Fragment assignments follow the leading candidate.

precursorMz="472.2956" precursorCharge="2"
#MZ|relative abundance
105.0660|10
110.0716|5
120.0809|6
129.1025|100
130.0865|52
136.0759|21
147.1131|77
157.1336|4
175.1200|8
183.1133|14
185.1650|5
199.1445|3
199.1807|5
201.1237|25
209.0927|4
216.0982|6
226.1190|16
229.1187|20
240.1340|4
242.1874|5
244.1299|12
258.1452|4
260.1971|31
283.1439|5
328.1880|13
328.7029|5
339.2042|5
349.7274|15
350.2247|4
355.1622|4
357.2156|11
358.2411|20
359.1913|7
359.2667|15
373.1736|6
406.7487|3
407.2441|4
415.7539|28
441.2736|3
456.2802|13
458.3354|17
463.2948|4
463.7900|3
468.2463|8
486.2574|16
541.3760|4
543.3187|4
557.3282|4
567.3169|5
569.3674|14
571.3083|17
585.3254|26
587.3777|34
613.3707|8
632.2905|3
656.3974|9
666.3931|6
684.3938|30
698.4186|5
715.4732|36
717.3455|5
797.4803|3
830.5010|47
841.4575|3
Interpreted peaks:
mz,ion
147.1131,y_1 +K
260.1971,y_2 +I
359.2667,y_3 +V
458.3354,y_4 +V
587.3777,y_5 +E
715.4732,y_6 +K
358.2411,y_6 2+
830.5010,y_7 +D
415.7539,y_7 2+
229.1187,b_2 +LD
357.2156,b_3 +K
486.2574,b_4 +E
585.3254,b_5 +V
684.3938,b_6 +V
797.4803,b_7 +I
129.1025,y_1-H2O
130.0865,y_1-NH3
242.1874,y_2-H2O
569.3674,y_5-H2O
349.7274,y_6-NH3 2+
406.7487,y_7-H2O 2+
407.2441,y_7-NH3 2+
339.2042,b_3-H2O
468.2463,b_4-H2O
567.3169,b_5-H2O
201.1237,a_2
557.3282,a_5
656.3974,a_6
463.2948,precursor-H2O 2+
199.1445,int. VV
240.1340,int. KE-H2O
244.1299,int. DK
258.1452,int. KE
328.1880,int. EVV
355.1622,int. DKE-H2O
373.1736,int. DKE
441.2736,int. EVVI
456.2802,int. KEVV
Best hit: LDKEVVIK, 99%
Mods: none | Chemical formula: C43H78N10O13 | Matched intensity: 80% | Cleavages seen: 7 of 7 | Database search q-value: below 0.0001 | Neutral mass: 942.577 Da

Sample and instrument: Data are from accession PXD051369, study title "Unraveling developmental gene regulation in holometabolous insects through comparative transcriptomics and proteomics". The sample material stems from Bombyx mori. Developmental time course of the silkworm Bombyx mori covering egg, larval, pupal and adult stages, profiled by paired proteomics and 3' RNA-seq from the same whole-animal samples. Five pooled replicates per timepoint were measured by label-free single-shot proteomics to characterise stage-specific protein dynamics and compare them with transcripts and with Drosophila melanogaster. Conditions of this sample: material: whole animal; time: pupa, day 3 post-pupation; stage: pupa. The proteins underwent trypsin digestion. Recorded with HCD fragmentation (instrument: Orbitrap Exploris 480).